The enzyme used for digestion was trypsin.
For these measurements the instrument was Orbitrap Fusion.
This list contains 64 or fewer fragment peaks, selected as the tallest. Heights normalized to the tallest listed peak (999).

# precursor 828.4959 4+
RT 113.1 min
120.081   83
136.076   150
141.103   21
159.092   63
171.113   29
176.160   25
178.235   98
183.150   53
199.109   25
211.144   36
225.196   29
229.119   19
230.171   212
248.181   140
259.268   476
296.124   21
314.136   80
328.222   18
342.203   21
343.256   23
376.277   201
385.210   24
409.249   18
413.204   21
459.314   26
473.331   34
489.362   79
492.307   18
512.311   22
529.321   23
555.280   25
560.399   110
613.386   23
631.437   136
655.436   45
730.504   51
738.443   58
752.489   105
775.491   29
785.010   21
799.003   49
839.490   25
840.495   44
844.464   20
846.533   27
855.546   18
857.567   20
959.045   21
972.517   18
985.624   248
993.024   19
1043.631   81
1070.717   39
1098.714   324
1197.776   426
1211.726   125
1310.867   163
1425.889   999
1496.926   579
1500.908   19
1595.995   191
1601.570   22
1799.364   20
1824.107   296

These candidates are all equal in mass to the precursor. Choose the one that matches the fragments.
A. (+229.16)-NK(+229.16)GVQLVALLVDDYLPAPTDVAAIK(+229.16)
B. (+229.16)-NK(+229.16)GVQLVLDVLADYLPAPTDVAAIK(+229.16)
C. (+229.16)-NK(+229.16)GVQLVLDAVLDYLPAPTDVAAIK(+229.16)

C, (+229.16)-NK(+229.16)GVQLVLDAVLDYLPAPTDVAAIK(+229.16). The matched b and y ions number 12 for A, 14 for B and 16 for C.

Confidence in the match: 0.99
Marked peaks: immonium Y at 136.076, internal AV at 171.113, internal LP-CO at 183.150, internal PT at 199.109, internal LP at 211.144, internal LD at 229.119, tag ion at 230.171, internal PTD-H2O at 296.124, internal PTD at 314.136, y1 at 376.277, internal PTDV at 413.204, y2 at 489.362, internal PTDVAA at 555.280, y3 at 560.399, y4 at 631.437, y5 at 730.504, b12-NH3++ at 846.533, b4 at 857.567, b5 at 985.624, y8 at 1043.631, a6 at 1070.717, b6 at 1098.714, b7 at 1197.776, y10 at 1211.726, b8 at 1310.867, b9 at 1425.889, b10 at 1496.926, b11 at 1595.995, b13 at 1824.107